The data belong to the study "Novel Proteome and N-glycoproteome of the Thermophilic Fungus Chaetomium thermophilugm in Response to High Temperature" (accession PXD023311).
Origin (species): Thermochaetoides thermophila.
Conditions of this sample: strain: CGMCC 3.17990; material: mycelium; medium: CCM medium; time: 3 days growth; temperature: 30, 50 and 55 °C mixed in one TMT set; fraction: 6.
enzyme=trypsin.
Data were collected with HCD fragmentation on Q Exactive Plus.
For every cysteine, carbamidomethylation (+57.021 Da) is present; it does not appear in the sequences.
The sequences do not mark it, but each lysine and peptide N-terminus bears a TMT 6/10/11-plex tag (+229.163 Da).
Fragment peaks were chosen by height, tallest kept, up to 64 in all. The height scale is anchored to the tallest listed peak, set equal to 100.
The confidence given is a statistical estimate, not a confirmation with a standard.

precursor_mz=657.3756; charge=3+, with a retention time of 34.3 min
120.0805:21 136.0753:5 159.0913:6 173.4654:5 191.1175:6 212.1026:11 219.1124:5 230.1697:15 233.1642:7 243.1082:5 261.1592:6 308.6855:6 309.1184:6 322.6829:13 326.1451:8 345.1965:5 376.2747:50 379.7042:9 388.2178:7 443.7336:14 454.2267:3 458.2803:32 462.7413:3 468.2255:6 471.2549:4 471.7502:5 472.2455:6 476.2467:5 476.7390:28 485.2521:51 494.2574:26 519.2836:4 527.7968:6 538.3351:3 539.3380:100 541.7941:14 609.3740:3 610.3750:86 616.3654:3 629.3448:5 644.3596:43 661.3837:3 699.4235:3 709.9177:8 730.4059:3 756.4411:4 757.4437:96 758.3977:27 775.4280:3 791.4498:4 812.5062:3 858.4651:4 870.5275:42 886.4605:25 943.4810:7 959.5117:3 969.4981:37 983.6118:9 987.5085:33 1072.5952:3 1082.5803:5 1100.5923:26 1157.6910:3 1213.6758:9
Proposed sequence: DLWNQTLLFAYK, 99%
Mods: only the fixed ones | Molecular formula: C89[13C]8H146N18[15N]2O23 | Share of listed intensity explained: 71% | Backbone bonds with an ion: 11 of 11 | Protein match: Defective in cullin neddylation protein (CTHT_0072200, G0SFU8) | Location: 236-247 | Order taken from the database: none
Identified fragments:
539.34: y2
757.44: y4
610.38: y3
376.27: y1
644.36: b3
870.53: y5
969.50: b6-H2O
987.51: b6
458.28: b2
758.40: b4
1100.59: b7
886.46: b5
120.08: imm F
230.17: tag ion
983.61: y6
1213.68: b8
233.16: int(LF-CO)
159.09: imm W
191.12: int(FA-CO)
261.16: int(LF)
1082.58: b7-H2O
219.11: int(FA)
136.08: imm Y
243.11: int(NQ)
345.20: b1
858.47: a5
616.37: a3
1072.60: a7
959.51: a6
730.41: a4